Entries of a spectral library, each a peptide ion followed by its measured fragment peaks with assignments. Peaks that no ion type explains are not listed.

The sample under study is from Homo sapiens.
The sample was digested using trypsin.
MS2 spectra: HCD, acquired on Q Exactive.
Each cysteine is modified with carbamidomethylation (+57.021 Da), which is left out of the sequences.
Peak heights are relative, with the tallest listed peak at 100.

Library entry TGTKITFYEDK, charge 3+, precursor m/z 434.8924
129.1025 100 y1-H2O
130.0866 19 y1-NH3
131.0817 13 a2
136.0758 60 immonium Y
147.1128 26 y1
159.0763 14 b2
212.1399 7 internal TK-H2O
230.1503 12 internal TK
244.1298 8 y2-H2O
262.1396 54 y2
370.2101 7 b4-H2O
373.1720 32 y3-H2O
391.1818 19 y3
400.2557 9 internal GTKI
408.1397 8 internal YED
483.2931 13 b5-H2O
501.3061 9 b5
554.2454 47 y4
584.3433 9 b6-H2O
602.3515 10 b6
701.3152 23 y5
802.3622 29 y6
915.4480 23 y7
Estimated confidence: 99%

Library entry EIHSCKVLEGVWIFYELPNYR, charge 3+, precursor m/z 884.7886
136.0759 15 immonium Y
159.0919 53 immonium W
175.1192 13 y1
215.1395 10 a2
243.1349 8 b2
283.1443 12 internal FY-CO
293.1135 6 internal YE
311.1383 6 internal FY
338.1829 9 y2
362.1822 7 b3-H2O
380.1919 15 b3
532.2528 14 y4-NH3
549.2784 59 y4
577.2917 7 b10++
617.8204 6 b11-H2O++
626.8221 9 b11++
662.3627 42 y5
710.8561 6 b12-H2O++
719.8633 11 b12++
776.4071 8 b13++
791.4050 38 y6
836.4105 8 b7-H2O
854.4185 10 b7
954.4692 70 y7
967.5047 8 b8
1101.5370 100 y8
1153.5657 7 b10
1214.6213 34 y9
1252.6384 20 b11
1400.7039 23 y10
Estimated confidence: 99%

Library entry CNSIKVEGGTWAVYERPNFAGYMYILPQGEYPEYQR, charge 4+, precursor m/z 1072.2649
136.0760 61 immonium Y
159.0921 4 immonium W
175.1190 4 y1
198.1241 4 internal PQ-CO
226.1190 13 internal PQ
275.0810 5 b2
283.1399 5 internal PQG
344.1040 6 b3-H2O
362.1135 9 b3
412.1843 8 internal PQGE
457.1895 7 b4-H2O
466.2448 5 y3
475.1971 4 b4
576.2587 4 y9-H2O++
625.2828 4 y10-NH3++
633.7921 38 y10++
652.3067 4 b12++
690.3342 5 y11++
692.3383 22 y5
702.3575 6 b6
831.4056 4 b7
855.3983 13 y6
984.4415 4 y7
1041.4647 22 y8
1140.5541 6 b20++
1169.0658 23 b21++
1250.5985 20 b22++
1266.5775 100 y10
1316.1201 16 b23++
1379.6622 15 y11
1397.6489 12 b24++
1454.1826 6 b25++
1492.7445 4 y12
Estimated confidence: 99%